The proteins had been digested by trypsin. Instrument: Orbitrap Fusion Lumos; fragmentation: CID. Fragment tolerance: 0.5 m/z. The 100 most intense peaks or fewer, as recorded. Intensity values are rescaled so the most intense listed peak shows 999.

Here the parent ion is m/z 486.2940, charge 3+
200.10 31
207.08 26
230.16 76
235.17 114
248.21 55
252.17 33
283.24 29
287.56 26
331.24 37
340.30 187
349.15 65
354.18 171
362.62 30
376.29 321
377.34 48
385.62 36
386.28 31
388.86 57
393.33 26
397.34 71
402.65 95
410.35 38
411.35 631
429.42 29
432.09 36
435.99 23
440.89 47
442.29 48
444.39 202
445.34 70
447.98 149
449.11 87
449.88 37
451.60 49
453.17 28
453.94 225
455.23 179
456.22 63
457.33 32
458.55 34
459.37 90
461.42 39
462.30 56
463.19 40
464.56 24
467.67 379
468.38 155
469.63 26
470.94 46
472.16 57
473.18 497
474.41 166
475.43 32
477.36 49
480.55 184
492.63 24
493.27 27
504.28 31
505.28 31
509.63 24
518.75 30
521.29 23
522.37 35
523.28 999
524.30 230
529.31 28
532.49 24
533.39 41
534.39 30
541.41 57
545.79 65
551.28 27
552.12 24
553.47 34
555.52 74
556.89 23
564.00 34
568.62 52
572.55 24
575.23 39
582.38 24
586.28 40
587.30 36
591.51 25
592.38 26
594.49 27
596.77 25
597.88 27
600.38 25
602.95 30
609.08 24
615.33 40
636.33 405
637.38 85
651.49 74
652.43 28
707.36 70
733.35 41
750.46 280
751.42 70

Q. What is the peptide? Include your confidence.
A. DK[TMT6plex]PHNIFK[TMT6plex]
Confidence: 98%

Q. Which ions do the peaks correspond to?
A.
mz,ion
376.29,y1
523.28,y2
636.33,y3
750.46,y4
444.39,y5^2
447.98,y7^3
473.18,b2
707.36,b4
354.18,b4^2
411.35,b5^2
467.67,b6^2
455.23,b2-18
402.65,b5-17^2 or b5-18^2
480.55,parent-18^3
377.34,y1 13C
524.30,y2 13C
637.38,y3 13C
751.42,y4 13C

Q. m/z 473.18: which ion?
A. Ion b2 is the peak at m/z 473.18: the first 2 residues (DK), charge 1+.

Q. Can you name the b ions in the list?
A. b2, b4, b5 and b6.

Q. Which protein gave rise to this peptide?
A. DnaJ homolog subfamily B member 1 (DNAJB1, P25685), residues 241 to 248.